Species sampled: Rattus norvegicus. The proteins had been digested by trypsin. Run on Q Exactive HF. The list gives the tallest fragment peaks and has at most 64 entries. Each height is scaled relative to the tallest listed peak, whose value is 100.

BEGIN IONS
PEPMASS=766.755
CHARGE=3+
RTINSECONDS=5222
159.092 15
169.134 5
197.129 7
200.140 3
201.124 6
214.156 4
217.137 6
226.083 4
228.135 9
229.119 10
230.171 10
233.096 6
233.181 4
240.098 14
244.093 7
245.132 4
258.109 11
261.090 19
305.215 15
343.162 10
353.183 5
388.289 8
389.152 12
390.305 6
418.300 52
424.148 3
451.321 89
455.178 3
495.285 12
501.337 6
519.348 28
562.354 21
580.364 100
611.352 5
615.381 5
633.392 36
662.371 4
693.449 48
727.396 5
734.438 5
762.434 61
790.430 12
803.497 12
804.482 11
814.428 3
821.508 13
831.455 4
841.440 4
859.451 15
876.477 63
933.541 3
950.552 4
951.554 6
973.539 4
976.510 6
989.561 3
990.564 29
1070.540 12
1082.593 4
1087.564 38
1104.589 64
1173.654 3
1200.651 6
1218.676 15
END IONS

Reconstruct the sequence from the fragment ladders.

Taking the precursor at m/z 766.755 with its charge of 3+, we get a neutral mass of 2297.243 Da.

y series, read from the C-terminus, beginning at water plus a proton (19.018):
y1 451.321: +432.303 = K(+304.21)
y2 580.364: +129.043 = E
y3 693.449: +113.085 = L/I
y4 821.508: +128.059 = Q
y5 950.552: +129.044 = E
Step from the final y ion to the whole peptide (MH+): 1347.70 = an open gap

For the b series, read from the N-terminus and start from a proton (1.007):
b1 418.300: +417.293 = L/I with the terminal +304.21
b2 519.348: +101.048 = T
b3 633.392: +114.044 = N
b4 762.434: +129.042 = E
b5 876.477: +114.043 = N
b6 989.561: +113.084 = L/I
b7 1104.589: +115.028 = D

Given the precursor mass, the b ion at 1104.589 and the y ion at 950.552 break bonds that are 244.12 apart: a gap consistent with F + P, or L/I + M

Reading, N- to C-terminus: [TMTpro]-LTNENLD[244.12 Da]EQLEK[TMTpro] (unresolved stretches are given as masses). Read L as L or I.

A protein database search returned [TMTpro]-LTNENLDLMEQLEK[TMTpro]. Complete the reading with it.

LM accounts for the 244.12 gap (calc. 244.125).
Whole peptide: calculated 2297.243 Da, measured 2297.243.

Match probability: 99%
Fragment ions: y2 = 580.36, y1 = 451.32, b7 = 1104.59, b5 = 876.48, b4 = 762.43, b1 = 418.30, y3 = 693.45, b7-NH3 = 1087.56, b3 = 633.39, b2 = 519.35, y2-H2O = 562.35, internal-ME = 261.09, whole tag = 305.22, b5-NH3 = 859.45, internal-EQ-H2O = 240.10, y4 = 821.51, y4-H2O = 803.50, internal-MEQ = 389.15, internal-EQ = 258.11, y4-NH3 = 804.48, internal-LD = 229.12, internal-NLD = 343.16, internal-NL = 228.14, internal-NE = 244.09, internal-LD-CO = 201.12, a1 = 390.31, b8-NH3 = 1200.65, internal-LM-CO = 217.14, internal-ME-CO = 233.10, b2-H2O = 501.34, b3-H2O = 615.38, a4 = 734.44, internal-NE-H2O = 226.08, y5 = 950.55, internal-LM = 245.13, internal-NL-CO = 200.14, b6 = 989.56